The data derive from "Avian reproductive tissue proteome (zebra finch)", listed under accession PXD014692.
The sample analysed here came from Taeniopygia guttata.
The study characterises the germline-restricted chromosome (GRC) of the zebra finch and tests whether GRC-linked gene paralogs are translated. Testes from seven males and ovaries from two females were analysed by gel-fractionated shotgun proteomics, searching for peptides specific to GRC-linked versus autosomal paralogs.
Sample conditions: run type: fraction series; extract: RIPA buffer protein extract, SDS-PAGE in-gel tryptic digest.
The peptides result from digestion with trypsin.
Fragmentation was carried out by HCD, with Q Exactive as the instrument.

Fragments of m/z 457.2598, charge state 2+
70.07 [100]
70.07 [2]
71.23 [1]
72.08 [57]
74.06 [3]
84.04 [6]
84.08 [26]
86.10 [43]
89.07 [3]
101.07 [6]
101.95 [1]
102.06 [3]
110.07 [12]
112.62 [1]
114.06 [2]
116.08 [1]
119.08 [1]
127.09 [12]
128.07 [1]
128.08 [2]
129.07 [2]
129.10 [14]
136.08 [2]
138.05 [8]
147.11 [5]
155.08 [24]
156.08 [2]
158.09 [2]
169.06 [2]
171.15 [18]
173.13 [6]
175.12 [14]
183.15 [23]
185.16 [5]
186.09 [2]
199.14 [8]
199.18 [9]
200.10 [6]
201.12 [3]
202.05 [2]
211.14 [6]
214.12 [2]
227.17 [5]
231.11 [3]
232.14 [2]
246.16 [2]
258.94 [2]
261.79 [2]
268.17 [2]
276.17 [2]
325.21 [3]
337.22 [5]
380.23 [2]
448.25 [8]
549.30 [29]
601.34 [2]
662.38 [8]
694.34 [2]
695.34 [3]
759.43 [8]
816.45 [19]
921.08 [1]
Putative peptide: PGPITATTR
Reliability: near certain, 99%
Modifications: none | Calculated monoisotopic mass: 912.5029 Da | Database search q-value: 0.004 | Protein: LEM domain-containing protein 2 (LEMD2, H0YU81) | Species: Taeniopygia guttata
Fragment matches: immonium P 70.07; immonium T 74.06; immonium L/I 86.10; a2+ 127.09; b2+ 155.08; y1-NH3+ 158.09; y1+ 175.12; internal PI-CO 183.15; internal PI 211.14; y2+ 276.17; y7++ 380.23; y4+ 448.25; y5+ 549.30; y6+ 662.38; y7+ 759.43; y8+ 816.45